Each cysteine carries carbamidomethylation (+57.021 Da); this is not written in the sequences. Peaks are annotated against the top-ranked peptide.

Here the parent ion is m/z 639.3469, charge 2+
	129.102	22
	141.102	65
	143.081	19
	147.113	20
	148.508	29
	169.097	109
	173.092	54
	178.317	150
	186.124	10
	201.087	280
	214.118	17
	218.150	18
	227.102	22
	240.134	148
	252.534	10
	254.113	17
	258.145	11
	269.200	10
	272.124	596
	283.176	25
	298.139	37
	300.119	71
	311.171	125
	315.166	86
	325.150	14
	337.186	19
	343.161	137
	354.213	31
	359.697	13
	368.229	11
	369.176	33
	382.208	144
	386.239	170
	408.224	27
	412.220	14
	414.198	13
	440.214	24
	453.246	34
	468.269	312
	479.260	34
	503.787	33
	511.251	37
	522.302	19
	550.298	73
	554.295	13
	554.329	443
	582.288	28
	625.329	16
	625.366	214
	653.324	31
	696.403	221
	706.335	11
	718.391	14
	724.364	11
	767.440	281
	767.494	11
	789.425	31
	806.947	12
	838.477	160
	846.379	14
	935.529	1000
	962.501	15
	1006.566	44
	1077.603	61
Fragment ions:
129.102: y1-H2O
141.102: int AP-CO
143.081: int AA
147.113: y1
169.097: int AP
173.092: a2
201.087: b2
214.118: int AAA
218.150: y2
240.134: int AAP
254.113: b3-H2O
272.124: b3
311.171: int AAPA
315.166: a4
325.150: b4-H2O
337.186: int APAP
343.161: b4
368.229: y4-H2O
369.176: int EAAP
382.208: int PAAAA
386.239: y4
408.224: int PAPAA
412.220: a5
440.214: b5
468.269: y11++
479.260: int PAAAAP
503.787: y12++
511.251: b6
554.295: a7
554.329: y6
582.288: b7
625.329: a8
625.366: y7
653.324: b8
696.403: y8
724.364: b9
767.440: y9
838.477: y10
935.529: y11
1006.566: y12
1077.603: y13
ID: AEAAPAAAAPAPAAK [99%]
Molecular formula: C56H92N16O18; Share of listed intensity explained: 88%; Precursor neutral mass: 1276.679 Da; Order taken from the database: A1-E2, P10-A11, P12-A13

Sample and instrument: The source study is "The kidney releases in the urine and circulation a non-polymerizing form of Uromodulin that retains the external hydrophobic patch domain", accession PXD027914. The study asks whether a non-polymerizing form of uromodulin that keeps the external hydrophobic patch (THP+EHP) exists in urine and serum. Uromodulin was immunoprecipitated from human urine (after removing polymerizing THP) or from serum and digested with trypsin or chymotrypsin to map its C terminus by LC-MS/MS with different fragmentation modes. Sample details: organism: Homo sapiens; method: Orbitrap Fusion Lumos, trypsin digest, EThcD. Proteins were subjected to digestion with trypsin. Fragmentation was carried out by HCD.